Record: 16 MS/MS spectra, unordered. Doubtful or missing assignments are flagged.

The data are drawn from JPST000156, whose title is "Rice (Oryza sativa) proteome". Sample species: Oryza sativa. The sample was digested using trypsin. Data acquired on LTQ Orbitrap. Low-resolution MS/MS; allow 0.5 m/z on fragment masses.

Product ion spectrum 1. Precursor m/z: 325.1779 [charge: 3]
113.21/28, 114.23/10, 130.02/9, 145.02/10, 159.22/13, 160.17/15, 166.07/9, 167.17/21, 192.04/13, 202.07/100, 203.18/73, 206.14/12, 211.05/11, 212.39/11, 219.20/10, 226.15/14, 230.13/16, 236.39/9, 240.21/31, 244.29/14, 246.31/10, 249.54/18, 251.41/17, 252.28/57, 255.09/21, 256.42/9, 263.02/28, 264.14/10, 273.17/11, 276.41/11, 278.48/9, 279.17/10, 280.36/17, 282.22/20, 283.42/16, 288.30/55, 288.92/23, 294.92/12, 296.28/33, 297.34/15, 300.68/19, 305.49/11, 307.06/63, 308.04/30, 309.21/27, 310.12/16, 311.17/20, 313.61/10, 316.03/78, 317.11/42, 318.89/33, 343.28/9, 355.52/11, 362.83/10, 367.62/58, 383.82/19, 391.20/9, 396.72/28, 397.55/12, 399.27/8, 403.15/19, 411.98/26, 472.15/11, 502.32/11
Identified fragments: no ion series assigned
Rank 1: unknown

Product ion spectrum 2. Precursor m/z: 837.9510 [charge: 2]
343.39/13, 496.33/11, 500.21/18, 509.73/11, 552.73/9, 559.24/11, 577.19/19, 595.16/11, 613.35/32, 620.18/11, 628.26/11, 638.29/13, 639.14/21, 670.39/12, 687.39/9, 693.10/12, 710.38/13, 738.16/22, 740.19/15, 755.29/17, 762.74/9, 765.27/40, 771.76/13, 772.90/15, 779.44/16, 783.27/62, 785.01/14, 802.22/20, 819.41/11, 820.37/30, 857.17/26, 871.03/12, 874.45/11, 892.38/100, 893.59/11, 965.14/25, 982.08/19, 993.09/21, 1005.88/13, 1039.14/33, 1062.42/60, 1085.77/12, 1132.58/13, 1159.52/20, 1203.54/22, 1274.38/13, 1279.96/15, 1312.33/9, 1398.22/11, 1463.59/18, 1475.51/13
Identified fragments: no ion series assigned
Rank 1: not identified

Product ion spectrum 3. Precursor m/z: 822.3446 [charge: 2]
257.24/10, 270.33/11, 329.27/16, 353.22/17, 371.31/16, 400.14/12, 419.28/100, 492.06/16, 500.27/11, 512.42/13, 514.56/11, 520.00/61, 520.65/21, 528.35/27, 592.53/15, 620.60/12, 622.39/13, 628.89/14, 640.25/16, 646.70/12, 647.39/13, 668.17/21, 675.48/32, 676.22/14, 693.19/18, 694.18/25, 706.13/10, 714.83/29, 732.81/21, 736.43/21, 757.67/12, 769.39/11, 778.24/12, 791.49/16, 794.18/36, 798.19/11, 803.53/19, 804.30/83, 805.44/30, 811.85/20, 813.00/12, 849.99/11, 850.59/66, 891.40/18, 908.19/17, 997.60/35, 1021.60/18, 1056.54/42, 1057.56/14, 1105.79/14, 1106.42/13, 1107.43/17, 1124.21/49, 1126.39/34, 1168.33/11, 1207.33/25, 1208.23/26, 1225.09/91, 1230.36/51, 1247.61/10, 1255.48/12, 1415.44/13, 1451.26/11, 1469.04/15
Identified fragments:
  419.28 y3
  520.00 y4
  736.43 y6
  850.59 y7
  997.60 y8
  1126.39 y9
  1255.48 y10
  647.39 b6
  794.18 b7
  908.19 b8
  1124.21 b10
  500.27 b5-H2O
  891.40 b8-NH3
  1106.42 b10-H2O
  1107.43 b10-NH3
  1207.33 b11-H2O
Rank 1: DADSEEFNSETPFR
Match confidence: 99%

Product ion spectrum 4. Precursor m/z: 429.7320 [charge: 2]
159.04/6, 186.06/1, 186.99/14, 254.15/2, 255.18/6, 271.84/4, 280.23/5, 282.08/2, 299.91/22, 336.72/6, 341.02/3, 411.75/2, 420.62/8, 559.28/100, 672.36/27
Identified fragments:
  559.28 y5
  280.23 y5²⁺
  672.36 y6
  336.72 y6²⁺
  186.99 b2
  299.91 b3
  282.08 b3-H2O
  159.04 a2
  420.62 parent-H2O²⁺
Rank 1: DALPVTDK
Match confidence: 75%

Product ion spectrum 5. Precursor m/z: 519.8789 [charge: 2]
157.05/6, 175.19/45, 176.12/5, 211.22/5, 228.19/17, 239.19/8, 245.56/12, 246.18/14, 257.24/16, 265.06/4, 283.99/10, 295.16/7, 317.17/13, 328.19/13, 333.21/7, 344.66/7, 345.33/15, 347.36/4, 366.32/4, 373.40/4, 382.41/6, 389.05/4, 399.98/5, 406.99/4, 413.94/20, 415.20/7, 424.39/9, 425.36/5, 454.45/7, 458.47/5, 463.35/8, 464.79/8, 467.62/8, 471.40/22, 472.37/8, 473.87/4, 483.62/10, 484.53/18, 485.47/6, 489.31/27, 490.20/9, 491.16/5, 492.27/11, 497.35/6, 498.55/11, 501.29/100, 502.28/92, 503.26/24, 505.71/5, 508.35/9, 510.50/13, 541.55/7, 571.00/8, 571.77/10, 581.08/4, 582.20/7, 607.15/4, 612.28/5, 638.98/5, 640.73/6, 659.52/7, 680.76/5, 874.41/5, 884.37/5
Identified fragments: no ion series assigned
Rank 1: none found

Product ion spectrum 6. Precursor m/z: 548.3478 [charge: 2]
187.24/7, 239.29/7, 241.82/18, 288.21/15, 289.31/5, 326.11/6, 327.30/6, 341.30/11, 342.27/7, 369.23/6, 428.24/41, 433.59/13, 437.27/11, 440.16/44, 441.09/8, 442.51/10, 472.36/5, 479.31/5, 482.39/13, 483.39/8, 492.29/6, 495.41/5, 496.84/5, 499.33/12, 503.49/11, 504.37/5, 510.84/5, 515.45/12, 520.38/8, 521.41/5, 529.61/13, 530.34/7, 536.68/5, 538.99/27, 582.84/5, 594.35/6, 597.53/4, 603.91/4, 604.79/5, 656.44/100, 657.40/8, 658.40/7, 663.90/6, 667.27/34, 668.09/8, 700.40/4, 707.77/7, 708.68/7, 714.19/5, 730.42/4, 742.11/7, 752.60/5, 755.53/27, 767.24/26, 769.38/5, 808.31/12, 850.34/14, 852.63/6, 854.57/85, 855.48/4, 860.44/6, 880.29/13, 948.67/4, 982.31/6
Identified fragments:
  656.44 y6
  755.53 y7
  854.57 y8
  341.30 b3
  440.16 b4
  520.38 b5-NH3
  428.24 y4-H2O or y8²⁺
  441.09 b4 iso1
  657.40 y6 iso1
  855.48 y8 iso1
Rank 1: LQVVPLLASR
Match confidence: 45%

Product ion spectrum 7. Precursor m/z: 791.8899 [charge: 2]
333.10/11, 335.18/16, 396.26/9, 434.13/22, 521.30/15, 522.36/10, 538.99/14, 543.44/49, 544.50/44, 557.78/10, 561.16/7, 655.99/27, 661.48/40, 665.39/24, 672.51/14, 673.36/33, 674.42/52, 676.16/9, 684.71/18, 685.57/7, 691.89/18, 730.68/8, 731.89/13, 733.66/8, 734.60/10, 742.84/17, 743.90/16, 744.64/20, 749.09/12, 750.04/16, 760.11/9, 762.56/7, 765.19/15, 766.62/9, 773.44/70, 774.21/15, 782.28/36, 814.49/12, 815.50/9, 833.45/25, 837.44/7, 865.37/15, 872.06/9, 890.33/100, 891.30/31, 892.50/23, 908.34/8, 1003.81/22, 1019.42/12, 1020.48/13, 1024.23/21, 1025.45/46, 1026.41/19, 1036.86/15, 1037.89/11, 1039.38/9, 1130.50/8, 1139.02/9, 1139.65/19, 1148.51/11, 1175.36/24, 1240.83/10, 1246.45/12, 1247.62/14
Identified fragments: no ion series assigned
Rank 1: unidentified

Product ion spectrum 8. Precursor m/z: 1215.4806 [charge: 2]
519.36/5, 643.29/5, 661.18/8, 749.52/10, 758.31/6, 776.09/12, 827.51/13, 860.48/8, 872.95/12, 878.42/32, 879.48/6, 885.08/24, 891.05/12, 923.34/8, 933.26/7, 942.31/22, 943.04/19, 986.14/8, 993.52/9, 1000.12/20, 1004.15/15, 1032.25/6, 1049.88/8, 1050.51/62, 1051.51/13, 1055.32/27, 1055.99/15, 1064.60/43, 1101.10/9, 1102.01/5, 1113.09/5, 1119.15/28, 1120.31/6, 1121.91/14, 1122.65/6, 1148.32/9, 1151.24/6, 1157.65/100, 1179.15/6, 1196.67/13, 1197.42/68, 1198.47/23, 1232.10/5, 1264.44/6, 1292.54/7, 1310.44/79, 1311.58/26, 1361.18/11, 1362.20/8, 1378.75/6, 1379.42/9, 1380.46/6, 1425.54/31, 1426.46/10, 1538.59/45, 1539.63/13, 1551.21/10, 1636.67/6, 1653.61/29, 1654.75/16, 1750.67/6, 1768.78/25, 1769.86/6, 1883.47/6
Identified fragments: no ion series assigned
Rank 1: no reliable match

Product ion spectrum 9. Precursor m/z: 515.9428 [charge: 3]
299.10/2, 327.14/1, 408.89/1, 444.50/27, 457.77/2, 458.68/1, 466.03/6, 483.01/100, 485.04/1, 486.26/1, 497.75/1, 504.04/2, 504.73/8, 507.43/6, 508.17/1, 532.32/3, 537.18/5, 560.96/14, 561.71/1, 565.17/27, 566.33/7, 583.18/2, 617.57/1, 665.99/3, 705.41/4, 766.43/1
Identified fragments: no ion series assigned
Rank 1: unassigned

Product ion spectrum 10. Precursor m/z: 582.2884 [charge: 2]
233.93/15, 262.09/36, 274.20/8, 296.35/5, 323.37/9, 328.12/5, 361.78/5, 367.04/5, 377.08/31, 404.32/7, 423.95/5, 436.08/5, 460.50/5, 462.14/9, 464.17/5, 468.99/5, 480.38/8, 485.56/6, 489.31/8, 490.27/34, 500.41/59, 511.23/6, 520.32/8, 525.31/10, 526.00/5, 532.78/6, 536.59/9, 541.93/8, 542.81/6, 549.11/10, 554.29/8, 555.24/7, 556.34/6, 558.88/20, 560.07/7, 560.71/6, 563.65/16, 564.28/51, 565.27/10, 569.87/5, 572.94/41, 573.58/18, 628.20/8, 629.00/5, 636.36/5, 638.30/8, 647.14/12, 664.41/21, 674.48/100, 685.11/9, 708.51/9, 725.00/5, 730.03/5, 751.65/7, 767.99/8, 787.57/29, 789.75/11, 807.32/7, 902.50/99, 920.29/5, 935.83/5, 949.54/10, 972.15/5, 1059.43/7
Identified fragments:
  274.20 y2
  500.41 y4
  674.48 y6
  787.57 y7
  902.50 y8
  525.31 y9²⁺
  262.09 b2
  377.08 b3
  490.27 b4
  664.41 b6
  636.36 a6
  572.94 parent-H2O²⁺
Rank 1: NFDLSSPEVR
Match confidence: 95%

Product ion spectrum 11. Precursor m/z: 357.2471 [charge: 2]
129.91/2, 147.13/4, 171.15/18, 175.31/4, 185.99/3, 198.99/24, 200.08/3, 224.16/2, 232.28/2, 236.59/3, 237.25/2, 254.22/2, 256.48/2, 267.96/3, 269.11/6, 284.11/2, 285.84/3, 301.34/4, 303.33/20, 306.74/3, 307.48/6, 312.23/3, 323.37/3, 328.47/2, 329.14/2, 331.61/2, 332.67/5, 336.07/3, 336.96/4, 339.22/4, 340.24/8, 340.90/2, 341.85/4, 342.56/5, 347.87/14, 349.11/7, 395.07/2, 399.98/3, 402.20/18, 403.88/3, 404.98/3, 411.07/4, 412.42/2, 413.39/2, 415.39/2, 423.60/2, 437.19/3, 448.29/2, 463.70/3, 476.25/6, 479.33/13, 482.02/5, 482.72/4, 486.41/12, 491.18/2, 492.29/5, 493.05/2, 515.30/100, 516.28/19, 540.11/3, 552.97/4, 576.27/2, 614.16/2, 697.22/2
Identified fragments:
  303.33 y3
  402.20 y4
  515.30 y5
  198.99 b2
  312.23 b3
  171.15 a2
  284.11 a3
  347.87 parent-H2O²⁺
  516.28 y5 iso1
Rank 1: VVLVAGR
Match confidence: 90%

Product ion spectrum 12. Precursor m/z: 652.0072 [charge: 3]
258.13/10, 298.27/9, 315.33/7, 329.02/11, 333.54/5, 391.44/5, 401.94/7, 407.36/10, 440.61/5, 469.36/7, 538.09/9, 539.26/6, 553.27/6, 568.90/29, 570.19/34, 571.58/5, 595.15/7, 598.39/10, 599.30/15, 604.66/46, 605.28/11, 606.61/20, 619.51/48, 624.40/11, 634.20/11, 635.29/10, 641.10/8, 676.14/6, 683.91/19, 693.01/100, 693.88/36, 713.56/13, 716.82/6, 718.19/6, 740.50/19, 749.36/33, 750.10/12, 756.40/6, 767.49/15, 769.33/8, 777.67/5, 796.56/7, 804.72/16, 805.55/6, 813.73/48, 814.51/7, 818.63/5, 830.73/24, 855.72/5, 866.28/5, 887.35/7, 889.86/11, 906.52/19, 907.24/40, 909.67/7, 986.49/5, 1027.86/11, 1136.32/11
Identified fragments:
  676.14 y6
  1136.32 y10
  568.90 y10²⁺
  619.51 y11²⁺
  693.01 y12²⁺
  749.36 y13²⁺
  813.73 y14²⁺
  906.52 y15²⁺
  604.66 y15³⁺
  329.02 b3
  570.19 b5
  683.91 y12-H2O²⁺
  740.50 y13-H2O²⁺
  553.27 b5-NH3
  407.36 y7²⁺ or y11-H2O³⁺
Rank 1: AAWQIFTPLLHDIDEGK
Match confidence: 99%

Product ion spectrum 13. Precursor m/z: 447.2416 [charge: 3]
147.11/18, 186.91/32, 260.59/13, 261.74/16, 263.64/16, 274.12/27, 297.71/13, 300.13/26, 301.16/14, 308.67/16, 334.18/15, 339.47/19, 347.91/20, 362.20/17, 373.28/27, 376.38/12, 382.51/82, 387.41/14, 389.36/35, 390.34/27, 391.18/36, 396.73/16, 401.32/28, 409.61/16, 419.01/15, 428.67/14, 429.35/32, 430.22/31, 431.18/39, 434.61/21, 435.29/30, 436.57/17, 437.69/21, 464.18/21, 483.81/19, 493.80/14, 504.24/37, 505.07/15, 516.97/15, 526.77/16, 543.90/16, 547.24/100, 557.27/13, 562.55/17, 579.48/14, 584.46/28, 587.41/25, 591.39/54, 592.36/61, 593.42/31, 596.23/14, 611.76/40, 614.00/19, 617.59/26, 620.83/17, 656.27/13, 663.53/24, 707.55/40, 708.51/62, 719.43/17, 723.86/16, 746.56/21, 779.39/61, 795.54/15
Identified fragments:
  147.11 y1
  391.18 y3
  504.24 y4
  746.56 y6
  614.00 y10²⁺
  297.71 b5²⁺
  362.20 b6²⁺
  419.01 b7²⁺
  334.18 b3-H2O
  505.07 y4 iso1
Rank 1: LTHEIELLEDK
Match confidence: 90%

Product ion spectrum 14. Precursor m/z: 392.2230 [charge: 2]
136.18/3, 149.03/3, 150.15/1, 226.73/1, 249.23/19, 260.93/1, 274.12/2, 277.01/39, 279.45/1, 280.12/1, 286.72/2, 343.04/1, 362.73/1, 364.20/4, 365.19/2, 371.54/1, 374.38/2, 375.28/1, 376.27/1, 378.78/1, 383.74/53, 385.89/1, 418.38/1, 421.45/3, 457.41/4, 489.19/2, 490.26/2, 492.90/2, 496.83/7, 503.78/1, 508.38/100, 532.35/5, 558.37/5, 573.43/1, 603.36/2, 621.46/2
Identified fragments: no ion series assigned
Rank 1: no reliable match

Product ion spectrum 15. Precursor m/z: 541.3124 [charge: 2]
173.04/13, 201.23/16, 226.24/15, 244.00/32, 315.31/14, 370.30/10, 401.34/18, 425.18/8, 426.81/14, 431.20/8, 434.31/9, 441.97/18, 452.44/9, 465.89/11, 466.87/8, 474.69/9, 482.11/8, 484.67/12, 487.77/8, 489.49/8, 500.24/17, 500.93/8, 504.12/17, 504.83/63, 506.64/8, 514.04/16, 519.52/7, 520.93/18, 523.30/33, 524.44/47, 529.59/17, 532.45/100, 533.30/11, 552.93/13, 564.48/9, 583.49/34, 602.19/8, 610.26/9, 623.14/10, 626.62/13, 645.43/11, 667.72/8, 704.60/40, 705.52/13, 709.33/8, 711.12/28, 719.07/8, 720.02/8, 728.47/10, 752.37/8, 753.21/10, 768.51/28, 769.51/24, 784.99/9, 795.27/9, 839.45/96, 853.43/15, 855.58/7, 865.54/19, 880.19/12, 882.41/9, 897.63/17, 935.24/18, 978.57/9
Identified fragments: no ion series assigned
Rank 1: no confident match

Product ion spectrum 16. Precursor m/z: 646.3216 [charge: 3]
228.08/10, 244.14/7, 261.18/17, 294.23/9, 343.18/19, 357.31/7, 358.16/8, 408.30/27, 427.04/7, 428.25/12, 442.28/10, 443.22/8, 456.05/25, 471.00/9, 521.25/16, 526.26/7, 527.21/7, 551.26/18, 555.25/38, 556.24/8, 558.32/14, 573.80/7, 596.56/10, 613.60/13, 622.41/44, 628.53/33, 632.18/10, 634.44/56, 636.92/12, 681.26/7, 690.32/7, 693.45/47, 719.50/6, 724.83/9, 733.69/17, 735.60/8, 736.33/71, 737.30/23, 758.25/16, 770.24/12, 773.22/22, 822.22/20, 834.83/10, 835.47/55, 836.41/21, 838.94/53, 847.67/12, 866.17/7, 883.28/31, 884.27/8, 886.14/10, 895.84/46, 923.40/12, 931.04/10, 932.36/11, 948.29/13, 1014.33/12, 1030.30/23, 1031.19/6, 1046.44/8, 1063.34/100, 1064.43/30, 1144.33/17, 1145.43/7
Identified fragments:
  261.18 y2
  632.18 y5
  551.26 b4
  622.41 b5
  693.45 b6
  838.94 b14²⁺
  244.14 y2-NH3
  357.31 y3-NH3
  895.84 b15²⁺ or y15-H2O²⁺
Rank 1: EEYEAARTELIEELNK
Match confidence: 35%